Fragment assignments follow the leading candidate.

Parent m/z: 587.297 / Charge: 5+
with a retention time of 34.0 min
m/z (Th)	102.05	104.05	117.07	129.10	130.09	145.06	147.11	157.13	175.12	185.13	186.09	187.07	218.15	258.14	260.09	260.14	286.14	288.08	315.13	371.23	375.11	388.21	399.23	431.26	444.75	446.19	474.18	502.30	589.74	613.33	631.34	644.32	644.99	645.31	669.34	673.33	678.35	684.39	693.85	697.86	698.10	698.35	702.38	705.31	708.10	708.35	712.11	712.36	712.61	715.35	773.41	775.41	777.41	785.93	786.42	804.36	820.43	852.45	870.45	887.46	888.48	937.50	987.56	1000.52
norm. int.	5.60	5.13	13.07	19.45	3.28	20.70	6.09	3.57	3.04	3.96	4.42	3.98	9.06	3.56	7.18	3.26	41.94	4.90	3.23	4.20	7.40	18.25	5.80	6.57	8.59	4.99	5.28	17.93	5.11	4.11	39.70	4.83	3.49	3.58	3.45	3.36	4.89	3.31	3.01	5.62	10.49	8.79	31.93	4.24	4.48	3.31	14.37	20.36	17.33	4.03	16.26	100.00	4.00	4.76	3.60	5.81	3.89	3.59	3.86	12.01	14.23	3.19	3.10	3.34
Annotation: y1 +K = 147.11; y2 +A = 218.15; y4 +NV = 431.26; y5 +A = 502.30; y6 +E = 631.34; y7 +A = 702.38; y8 +A = 773.41; y9 +N = 887.46; y15++ = 785.93; y23+++ = 820.43; b2 +SG = 145.06; b3 +D = 260.09; b4 +D = 375.11; b5 +V = 474.18; b8 +MKA = 804.36; b11++ +MQD = 589.74; y1-H2O = 129.10; y1-NH3 = 130.09; y6-H2O = 613.33; a2 = 117.07; a5 = 446.19; GDD internal = 288.08; QDA internal = 315.13; Imm-E = 102.05; Imm-M = 104.05
Proposed peptide: SGDDVMKAMQDALKNKEALNAAEANVAK, very high, 99%
Elemental formula: C121H206N36O44S2
Backbone bonds with an ion: 15 of 27
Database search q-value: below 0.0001
Protein match: Thioredoxin domain (Amuc_0147, B2ULU7)
Protein positions: 129-156
Neutral mass: 2931.449 Da

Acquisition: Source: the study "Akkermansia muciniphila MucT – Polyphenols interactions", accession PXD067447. The sample under study is from Akkermansia muciniphila ATCC BAA-835. Sample details: strain: MucT (ATCC BAA-835); material: cells; medium: basal medium; treatment: vehicle control; time: 21 h. Proteolytic enzyme: trypsin. Acquisition details: instrument Orbitrap Exploris 480, fragmentation HCD.